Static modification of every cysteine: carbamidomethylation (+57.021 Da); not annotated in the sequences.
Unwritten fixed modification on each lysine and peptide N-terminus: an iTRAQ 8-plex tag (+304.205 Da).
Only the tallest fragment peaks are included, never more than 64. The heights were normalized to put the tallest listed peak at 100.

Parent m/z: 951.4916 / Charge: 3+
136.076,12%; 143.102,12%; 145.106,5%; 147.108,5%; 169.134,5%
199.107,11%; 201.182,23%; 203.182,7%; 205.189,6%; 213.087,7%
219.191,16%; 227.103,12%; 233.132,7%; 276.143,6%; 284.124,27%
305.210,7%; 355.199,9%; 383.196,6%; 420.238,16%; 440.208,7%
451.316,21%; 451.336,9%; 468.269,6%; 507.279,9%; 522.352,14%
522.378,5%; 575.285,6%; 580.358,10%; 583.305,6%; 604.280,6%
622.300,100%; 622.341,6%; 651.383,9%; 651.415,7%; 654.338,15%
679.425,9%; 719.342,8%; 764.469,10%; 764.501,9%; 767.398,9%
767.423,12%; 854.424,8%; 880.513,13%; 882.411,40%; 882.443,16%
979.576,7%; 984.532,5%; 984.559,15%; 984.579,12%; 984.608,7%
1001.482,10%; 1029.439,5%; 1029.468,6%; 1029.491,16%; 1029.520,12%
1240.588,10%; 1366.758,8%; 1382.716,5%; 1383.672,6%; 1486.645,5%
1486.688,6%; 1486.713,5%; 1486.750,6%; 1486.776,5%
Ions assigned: b3 622.300, b5 882.411, int PEG 284.124, y1 451.316, b1 420.238, b6 1029.491, y6 984.559, y2 522.352, immonium Y 136.076, int PE 227.103, int PE-28 199.107, b8-18 1240.588, y4 764.469, a6 1001.482, b2 507.279, b4 719.342, y10 1366.758, int DP 213.087, tag ion 305.210, b10 1486.688, b3-18 604.280
Match: DSDPYFQTLDPEGVGYLEAK 99%
Modifications: only the fixed ones
Chemical formula: C115[13C]14H194N28[15N]2O42
Monoisotopic mass: 2851.4377 Da
Mass error: +5.3 ppm
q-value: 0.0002
Protein's organism: Arachis hypogaea
Observed mass: 2851.453 Da
Order not shown by the fragments: Q7-D10, P11-V14, G15-Y16, L17-E18

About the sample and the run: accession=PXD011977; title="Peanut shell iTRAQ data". The origin of the sample is Arachis hypogaea. Experimental condition: run type: fraction series; material: shell; extract: high-pH reversed-phase peptide fraction; itraq channels: mixed treatment conditions. Digestion enzyme: trypsin. Measured on TripleTOF 5600.